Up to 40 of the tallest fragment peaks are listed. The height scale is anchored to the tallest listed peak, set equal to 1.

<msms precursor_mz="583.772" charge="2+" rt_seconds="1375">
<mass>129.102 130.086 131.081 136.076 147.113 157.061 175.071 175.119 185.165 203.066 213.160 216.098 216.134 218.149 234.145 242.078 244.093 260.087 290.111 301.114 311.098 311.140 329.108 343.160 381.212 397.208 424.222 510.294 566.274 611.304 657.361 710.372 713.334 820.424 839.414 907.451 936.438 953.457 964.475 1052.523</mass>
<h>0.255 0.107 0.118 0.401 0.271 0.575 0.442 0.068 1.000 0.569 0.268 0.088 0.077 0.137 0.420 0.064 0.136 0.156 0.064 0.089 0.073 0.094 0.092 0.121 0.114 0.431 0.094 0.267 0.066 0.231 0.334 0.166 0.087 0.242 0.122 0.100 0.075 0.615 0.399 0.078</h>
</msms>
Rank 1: SDGSYFLYSK
Match confidence: high
Close rivals: SDGSYFIYSK [very low]
The I/L forms fit the peaks equally well.
Modified residues: none
Chemical formula: C54H75N11O18
Calculated monoisotopic mass: 1165.5292 Da
Bonds covered: 8 of 9
Observed mass: 1165.529 Da
Specificity: one end was not made by the enzyme
Residues whose order the peaks leave open: S1-D2
Matched peaks for the leading candidate:
129.10 → y1-H2O+
130.09 → y1-NH3+
136.08 → immonium Y
147.11 → y1+
175.07 → a2+
203.07 → b2+
216.13 → y2-H2O+
234.15 → y2+
242.08 → b3-H2O+
260.09 → b3+
311.14 → internal-YF
329.11 → b4-H2O+
397.21 → y3+
424.22 → internal-YFL
510.29 → y4+
657.36 → y5+
820.42 → y6+
907.45 → y7+
964.48 → y8+

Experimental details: Peptides were generated by digestion with trypsin. Mass spectrometer: Orbitrap Exploris 240. Fragmentation method: HCD.